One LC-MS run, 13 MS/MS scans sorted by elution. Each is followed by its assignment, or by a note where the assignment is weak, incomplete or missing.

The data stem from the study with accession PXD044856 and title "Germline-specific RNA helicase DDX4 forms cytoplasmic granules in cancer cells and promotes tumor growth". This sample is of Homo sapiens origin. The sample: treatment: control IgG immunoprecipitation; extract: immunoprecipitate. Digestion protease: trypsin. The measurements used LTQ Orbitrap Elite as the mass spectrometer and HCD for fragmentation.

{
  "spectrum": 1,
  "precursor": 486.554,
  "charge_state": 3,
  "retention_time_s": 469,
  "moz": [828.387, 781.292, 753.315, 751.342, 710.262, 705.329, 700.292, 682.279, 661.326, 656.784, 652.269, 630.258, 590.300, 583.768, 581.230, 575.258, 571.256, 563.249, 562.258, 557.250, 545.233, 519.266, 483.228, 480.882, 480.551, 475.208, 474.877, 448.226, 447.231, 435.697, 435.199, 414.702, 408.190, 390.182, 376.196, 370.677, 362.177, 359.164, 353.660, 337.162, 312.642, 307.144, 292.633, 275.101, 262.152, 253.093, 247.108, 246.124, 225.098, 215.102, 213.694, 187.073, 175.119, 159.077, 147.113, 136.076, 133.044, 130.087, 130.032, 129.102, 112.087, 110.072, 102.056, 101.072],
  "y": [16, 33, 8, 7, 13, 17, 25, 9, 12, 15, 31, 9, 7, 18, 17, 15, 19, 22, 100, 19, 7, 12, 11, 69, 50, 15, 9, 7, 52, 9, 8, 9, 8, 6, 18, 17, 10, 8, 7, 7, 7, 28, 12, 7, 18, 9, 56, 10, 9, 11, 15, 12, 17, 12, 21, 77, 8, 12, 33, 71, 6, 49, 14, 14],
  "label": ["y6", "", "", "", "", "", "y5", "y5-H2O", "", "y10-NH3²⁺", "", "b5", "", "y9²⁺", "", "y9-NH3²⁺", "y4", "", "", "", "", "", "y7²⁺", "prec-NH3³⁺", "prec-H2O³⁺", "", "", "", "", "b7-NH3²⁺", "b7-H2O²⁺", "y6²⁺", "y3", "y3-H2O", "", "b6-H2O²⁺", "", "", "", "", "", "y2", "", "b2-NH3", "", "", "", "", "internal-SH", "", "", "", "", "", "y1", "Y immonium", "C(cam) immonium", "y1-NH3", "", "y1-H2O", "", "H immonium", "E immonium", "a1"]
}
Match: QYNSHKEYTC(+57.02)K
Reliability: 99%
Mods: carbamidomethylation on C10

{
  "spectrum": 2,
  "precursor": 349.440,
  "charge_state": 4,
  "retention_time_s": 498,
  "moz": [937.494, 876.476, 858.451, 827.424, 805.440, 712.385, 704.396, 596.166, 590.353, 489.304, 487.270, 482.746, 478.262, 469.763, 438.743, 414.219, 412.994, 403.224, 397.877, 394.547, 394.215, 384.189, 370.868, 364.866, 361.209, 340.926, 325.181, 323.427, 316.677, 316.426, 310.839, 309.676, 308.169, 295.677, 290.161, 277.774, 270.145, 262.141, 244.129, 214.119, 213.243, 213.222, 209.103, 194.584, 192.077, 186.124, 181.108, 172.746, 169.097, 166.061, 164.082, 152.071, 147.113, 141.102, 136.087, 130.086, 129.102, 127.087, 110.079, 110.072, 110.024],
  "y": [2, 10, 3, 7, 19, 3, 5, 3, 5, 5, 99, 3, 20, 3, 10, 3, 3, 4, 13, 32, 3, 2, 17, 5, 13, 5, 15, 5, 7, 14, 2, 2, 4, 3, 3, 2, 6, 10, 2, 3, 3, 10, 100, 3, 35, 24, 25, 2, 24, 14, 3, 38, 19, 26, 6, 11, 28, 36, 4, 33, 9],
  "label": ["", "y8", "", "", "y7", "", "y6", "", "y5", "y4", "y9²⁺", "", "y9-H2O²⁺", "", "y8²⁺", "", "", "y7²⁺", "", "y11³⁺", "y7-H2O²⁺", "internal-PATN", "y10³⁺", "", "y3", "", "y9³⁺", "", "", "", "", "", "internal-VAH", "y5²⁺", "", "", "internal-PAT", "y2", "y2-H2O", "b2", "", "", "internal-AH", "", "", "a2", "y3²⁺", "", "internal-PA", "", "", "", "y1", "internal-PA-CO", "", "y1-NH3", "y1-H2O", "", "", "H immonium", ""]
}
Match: NVAHPATNTKVDK
Reliability: 99%
Mods: none

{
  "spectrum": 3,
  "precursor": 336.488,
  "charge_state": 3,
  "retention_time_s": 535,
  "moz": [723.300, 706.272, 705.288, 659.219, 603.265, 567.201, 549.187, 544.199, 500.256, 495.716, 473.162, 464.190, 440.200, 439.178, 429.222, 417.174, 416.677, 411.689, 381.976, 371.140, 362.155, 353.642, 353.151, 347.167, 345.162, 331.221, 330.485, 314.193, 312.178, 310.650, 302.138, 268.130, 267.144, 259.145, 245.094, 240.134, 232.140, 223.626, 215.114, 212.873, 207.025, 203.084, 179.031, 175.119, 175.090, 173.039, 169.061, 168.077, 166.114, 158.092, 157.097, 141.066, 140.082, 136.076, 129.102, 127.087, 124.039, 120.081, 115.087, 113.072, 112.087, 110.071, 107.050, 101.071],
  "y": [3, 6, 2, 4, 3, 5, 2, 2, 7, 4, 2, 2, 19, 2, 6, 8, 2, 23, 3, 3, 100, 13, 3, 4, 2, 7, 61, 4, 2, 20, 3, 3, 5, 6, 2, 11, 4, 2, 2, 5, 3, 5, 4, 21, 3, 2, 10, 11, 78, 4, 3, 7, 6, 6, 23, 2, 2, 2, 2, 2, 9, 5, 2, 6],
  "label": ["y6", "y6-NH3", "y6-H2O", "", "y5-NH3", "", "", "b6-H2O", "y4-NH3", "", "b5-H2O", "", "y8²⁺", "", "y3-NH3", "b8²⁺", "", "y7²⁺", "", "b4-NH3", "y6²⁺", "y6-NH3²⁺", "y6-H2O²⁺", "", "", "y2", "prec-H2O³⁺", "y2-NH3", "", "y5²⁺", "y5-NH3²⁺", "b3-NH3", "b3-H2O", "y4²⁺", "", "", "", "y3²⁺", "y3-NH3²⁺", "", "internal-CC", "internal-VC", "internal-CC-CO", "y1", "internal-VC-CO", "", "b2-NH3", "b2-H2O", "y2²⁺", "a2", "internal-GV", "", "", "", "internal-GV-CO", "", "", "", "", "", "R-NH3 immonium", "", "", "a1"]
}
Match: QGVCCADRR
Reliability: 99%
Mods: none
Organism: Homo sapiens

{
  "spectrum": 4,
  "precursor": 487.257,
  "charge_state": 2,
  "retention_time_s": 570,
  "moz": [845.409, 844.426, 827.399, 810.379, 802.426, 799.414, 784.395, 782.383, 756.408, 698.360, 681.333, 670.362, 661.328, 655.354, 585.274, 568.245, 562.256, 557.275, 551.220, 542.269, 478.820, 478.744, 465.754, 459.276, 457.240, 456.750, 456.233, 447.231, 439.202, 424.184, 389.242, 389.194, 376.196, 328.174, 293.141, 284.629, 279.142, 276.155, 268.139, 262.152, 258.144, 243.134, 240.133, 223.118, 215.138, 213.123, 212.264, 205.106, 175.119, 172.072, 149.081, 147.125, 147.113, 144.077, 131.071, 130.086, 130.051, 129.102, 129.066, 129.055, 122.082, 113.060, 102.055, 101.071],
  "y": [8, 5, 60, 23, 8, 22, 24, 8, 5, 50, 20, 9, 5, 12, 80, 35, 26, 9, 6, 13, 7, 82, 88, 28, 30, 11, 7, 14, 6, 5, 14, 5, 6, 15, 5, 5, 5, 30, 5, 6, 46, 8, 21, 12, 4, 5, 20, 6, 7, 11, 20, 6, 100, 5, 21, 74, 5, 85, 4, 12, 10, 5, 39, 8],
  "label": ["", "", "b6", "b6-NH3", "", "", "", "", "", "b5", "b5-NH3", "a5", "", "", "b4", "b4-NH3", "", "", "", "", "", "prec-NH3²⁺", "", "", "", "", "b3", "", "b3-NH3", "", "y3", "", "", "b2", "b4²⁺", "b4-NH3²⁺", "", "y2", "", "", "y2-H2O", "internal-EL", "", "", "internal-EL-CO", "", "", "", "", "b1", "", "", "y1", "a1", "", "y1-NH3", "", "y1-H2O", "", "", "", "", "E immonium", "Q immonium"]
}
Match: (+43.01)-QRQELEK
Reliability: 80%

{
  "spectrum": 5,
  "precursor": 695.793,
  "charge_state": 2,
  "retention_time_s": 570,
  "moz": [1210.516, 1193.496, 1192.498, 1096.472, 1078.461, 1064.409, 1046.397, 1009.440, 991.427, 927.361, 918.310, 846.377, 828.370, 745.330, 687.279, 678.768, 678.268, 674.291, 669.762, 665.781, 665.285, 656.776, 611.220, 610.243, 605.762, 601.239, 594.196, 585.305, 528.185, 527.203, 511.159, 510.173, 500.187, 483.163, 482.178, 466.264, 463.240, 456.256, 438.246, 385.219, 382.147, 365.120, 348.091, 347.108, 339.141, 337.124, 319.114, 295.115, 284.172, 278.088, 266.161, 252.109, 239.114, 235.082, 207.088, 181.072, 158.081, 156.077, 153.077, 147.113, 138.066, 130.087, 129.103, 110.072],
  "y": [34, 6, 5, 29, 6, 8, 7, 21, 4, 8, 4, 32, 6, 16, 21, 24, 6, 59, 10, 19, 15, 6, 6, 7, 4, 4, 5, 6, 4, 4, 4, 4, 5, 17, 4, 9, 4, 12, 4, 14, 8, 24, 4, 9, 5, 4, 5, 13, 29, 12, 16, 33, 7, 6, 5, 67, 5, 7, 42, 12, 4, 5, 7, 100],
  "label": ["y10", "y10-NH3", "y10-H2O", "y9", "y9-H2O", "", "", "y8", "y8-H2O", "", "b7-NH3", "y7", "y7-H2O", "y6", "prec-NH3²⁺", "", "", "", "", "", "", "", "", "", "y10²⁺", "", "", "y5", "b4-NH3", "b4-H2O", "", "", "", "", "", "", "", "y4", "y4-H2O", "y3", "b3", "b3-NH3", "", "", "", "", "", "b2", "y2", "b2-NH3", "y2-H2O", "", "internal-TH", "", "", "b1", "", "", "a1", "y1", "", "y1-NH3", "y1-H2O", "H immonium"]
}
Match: (+43.01)-HNSYTC(+57.02)EATHK
Reliability: 90%
Mods: carbamylation on the N-terminus and carbamidomethylation on C6

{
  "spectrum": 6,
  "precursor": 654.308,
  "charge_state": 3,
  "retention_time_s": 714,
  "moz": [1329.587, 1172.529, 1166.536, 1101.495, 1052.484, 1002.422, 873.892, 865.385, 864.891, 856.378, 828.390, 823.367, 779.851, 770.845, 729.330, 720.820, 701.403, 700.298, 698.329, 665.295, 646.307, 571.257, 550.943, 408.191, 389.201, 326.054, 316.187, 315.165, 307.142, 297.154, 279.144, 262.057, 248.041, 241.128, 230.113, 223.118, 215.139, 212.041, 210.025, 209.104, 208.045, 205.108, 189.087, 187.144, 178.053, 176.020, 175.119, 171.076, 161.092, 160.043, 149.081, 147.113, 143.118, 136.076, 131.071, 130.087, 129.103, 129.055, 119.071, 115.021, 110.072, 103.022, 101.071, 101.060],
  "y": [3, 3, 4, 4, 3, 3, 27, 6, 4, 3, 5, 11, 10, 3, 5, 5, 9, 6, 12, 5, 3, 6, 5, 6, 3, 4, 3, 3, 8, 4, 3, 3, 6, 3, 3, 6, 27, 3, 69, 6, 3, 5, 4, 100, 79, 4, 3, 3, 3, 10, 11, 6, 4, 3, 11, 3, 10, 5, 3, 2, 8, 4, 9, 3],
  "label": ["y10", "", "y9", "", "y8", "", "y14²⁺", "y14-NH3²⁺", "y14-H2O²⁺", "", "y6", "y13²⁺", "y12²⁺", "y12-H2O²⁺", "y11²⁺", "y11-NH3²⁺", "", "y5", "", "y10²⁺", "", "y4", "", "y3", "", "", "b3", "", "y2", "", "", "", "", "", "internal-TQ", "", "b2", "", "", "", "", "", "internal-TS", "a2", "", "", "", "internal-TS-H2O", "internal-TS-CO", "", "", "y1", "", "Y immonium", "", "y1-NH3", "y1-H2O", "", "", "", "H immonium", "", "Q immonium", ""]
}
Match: TLTSTQYNSHKEYTC(+57.02)K
Reliability: 99%
Mods: carbamidomethylation on C15

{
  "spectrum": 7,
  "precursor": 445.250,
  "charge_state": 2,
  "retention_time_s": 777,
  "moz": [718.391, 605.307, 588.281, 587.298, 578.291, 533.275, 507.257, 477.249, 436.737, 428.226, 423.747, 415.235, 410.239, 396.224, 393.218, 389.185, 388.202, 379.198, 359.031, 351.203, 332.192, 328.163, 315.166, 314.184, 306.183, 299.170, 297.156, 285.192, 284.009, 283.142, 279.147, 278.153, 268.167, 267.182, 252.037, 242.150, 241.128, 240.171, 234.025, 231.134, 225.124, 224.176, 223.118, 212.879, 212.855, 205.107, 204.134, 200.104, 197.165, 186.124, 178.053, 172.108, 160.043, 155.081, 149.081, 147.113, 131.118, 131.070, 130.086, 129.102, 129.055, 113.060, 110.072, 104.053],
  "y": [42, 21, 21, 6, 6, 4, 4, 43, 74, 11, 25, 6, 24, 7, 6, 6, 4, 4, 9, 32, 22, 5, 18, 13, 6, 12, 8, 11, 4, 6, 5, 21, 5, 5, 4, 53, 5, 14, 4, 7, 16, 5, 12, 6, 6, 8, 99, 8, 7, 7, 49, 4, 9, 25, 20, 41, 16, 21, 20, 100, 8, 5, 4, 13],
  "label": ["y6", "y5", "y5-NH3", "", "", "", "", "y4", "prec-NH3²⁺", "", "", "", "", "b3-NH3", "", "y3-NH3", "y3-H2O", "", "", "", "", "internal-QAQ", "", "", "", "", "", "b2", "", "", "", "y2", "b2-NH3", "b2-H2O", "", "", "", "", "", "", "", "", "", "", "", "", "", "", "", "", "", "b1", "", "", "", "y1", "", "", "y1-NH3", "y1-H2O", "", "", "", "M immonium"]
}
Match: (+43.01)-KLQAQMK
Reliability: 90%
Mods: carbamylation on the N-terminus

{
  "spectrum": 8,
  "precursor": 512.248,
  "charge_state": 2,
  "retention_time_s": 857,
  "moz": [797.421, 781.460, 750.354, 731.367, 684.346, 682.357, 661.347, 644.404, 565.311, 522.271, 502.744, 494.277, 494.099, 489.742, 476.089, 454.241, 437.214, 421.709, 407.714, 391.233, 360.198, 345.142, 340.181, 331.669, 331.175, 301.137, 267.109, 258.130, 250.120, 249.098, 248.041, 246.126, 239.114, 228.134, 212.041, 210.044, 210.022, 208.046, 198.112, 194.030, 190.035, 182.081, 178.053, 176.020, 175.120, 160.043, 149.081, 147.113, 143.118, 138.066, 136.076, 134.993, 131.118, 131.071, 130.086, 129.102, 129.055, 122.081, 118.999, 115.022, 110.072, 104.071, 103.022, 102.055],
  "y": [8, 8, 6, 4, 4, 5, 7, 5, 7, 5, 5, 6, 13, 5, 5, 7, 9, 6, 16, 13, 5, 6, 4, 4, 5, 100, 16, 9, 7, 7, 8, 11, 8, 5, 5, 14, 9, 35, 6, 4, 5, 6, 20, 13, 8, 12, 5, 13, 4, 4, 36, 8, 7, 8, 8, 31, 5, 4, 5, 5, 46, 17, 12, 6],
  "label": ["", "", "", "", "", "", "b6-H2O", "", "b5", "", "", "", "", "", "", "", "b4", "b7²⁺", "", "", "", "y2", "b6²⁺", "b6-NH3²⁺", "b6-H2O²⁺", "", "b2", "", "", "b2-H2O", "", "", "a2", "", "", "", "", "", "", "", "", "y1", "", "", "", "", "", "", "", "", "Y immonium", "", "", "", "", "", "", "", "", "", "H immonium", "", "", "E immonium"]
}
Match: HEGLKNYY
Reliability: 55%

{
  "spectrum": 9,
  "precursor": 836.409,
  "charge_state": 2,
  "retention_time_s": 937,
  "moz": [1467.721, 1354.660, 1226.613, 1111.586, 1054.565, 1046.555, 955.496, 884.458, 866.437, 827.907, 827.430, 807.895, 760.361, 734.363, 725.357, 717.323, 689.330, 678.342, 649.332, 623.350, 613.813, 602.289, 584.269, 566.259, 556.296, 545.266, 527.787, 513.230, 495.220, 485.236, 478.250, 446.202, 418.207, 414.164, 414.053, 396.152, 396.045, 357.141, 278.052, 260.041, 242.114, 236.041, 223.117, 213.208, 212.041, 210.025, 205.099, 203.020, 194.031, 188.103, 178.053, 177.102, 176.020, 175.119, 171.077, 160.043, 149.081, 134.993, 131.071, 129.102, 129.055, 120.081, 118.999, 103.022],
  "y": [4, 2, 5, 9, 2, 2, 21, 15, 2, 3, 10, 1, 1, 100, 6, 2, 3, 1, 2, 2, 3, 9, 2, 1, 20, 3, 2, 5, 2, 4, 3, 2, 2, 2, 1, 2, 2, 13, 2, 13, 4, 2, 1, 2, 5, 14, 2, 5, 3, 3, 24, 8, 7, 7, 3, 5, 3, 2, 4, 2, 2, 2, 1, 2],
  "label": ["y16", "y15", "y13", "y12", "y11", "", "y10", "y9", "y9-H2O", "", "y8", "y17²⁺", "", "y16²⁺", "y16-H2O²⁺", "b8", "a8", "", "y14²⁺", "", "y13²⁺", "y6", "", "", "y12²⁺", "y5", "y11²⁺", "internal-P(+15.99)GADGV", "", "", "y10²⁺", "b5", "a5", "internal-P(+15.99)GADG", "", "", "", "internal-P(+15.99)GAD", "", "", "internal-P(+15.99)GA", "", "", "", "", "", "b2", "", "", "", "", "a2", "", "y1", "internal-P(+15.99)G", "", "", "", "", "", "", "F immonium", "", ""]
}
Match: GFP(+15.99)GADGVAGPKGP(+15.99)AGER
Reliability: 75%

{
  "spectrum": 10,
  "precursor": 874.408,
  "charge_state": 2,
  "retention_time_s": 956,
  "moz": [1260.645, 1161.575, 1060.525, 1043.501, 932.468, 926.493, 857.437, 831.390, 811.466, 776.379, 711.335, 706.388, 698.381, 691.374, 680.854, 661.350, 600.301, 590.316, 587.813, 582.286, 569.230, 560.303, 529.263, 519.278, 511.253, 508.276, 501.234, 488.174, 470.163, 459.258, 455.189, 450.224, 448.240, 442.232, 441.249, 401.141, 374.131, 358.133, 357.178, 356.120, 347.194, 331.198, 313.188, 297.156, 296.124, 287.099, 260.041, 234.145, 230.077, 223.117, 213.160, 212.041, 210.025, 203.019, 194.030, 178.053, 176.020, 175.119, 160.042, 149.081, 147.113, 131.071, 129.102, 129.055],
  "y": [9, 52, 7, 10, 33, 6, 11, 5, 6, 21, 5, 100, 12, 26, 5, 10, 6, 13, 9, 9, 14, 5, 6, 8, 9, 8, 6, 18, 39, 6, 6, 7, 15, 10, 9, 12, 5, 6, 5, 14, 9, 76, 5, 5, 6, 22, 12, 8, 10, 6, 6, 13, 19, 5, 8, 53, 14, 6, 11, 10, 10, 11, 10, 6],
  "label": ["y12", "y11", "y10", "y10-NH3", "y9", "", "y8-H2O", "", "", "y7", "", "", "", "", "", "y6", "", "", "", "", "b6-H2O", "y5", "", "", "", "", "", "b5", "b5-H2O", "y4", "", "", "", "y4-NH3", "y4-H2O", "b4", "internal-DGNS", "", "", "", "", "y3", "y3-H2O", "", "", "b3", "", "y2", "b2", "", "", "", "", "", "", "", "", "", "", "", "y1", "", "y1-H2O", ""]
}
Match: (+43.01)-ADGNSVTQGVDTTQPSK
Reliability: 90%
Mods: carbamylation on the N-terminus

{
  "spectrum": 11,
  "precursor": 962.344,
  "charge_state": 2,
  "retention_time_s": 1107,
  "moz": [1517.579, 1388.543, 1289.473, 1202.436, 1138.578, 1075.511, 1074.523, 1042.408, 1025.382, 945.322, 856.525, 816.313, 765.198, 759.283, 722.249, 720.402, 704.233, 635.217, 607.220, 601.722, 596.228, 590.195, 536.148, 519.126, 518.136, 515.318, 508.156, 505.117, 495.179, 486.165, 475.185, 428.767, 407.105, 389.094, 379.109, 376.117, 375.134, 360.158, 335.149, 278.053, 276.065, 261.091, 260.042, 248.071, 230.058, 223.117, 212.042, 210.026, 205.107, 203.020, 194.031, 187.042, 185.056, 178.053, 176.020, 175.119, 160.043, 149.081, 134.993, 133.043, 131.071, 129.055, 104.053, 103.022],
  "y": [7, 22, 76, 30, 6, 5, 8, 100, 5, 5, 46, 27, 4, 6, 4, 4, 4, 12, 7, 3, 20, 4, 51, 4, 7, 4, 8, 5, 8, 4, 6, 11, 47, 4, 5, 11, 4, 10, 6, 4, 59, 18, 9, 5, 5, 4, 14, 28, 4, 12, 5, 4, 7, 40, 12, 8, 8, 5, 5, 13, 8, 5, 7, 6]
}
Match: no confident match

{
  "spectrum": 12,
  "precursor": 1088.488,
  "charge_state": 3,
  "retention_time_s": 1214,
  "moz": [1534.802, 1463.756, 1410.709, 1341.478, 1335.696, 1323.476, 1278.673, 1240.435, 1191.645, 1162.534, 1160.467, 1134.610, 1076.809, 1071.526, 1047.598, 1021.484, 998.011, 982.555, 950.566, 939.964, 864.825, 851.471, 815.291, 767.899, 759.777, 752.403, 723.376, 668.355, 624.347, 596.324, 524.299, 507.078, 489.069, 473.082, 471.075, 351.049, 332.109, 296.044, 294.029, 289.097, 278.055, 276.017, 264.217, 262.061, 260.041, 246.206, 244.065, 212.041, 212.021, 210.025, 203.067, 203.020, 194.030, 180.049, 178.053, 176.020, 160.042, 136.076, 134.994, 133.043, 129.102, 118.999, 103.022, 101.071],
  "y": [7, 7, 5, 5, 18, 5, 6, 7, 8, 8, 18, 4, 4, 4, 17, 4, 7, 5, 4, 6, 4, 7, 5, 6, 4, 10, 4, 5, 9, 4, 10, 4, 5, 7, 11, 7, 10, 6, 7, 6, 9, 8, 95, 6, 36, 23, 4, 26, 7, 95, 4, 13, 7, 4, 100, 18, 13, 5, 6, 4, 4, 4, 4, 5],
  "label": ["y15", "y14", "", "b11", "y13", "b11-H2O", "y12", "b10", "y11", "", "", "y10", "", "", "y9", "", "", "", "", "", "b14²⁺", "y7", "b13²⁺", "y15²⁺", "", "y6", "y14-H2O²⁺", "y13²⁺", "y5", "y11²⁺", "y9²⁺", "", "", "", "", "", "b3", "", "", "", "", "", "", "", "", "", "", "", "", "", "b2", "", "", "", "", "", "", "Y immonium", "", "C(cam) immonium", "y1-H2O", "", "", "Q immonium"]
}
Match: SDEYNSHDEYTC(+57.02)QVAQGSGSPVVQSFSRK as its M+1 isotope
Reliability: 99%
Mods: carbamidomethylation on C12

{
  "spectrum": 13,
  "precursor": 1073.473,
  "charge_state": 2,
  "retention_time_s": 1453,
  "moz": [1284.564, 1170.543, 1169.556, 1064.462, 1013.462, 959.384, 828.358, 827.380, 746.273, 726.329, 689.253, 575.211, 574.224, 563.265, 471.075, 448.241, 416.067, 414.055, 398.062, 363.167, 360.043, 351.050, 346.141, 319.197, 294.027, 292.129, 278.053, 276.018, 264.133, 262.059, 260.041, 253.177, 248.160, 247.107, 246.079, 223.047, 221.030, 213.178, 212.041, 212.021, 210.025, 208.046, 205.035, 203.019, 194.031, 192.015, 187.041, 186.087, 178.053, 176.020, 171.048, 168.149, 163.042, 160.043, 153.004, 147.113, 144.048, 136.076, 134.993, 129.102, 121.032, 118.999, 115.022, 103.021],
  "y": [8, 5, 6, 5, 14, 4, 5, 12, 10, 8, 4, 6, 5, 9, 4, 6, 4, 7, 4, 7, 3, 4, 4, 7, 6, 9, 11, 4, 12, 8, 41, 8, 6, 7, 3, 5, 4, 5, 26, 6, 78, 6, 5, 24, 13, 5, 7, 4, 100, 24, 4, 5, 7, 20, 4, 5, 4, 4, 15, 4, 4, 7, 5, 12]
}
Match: not identified